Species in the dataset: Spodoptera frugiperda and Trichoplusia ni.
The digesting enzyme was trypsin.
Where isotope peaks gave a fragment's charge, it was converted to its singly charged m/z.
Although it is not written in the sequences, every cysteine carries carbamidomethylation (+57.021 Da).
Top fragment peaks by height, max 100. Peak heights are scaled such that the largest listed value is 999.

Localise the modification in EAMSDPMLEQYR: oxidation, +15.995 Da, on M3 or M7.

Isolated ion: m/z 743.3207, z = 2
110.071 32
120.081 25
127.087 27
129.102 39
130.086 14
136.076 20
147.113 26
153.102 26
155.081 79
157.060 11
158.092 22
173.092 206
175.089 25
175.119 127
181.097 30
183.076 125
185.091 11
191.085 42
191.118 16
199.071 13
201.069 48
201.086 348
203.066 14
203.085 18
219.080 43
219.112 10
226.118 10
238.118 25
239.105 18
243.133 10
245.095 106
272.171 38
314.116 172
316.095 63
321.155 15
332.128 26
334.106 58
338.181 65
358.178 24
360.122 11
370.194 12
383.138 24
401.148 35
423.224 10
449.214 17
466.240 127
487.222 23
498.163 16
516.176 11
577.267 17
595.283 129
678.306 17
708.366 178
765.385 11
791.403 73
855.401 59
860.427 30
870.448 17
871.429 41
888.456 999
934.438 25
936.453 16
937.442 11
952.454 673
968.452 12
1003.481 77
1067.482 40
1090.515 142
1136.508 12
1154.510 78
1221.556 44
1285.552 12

The site is M7: EAMSDPM(ox)LEQYR. Fits M7, not M3: y6 at 855.401, y7 at 952.454 and y9 at 1154.510.

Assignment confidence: very high, 99%
Peak labels:
y7-CH4SO 888.456
y7 952.454
b2 201.086
a2 173.092
y5 708.366
b3-H2O 314.116
y9-CH4SO 1090.515
y4 595.283
y1 175.119
y3 466.240
b2-H2O 183.076
PM(ox) internal 245.095
y9 1154.510
y8-CH4SO 1003.481
y6-CH4SO 791.403
y2 338.181
MSD-H2O internal 316.095
y6 855.401
MSD internal 334.106
MS-H2O internal 201.069
y10-CH4SO 1221.556
MS internal 219.080
MS-CO internal 191.085
y8 1067.482
b4-H2O 401.148
b3 332.128
AM-CO internal 175.089
y7-H2O 934.438
PM(ox)L internal 358.178
PM(ox)LE internal 487.222
y1-NH3 158.092
imm. Y 136.076
AM internal 203.085
y3-NH3 449.214
y4-H2O 577.267
y2-NH3 321.155
SD internal 203.066
y10 1285.552
y9-H2O 1136.508
b5-H2O 516.176
DPM(ox) internal 360.122
LE internal 243.133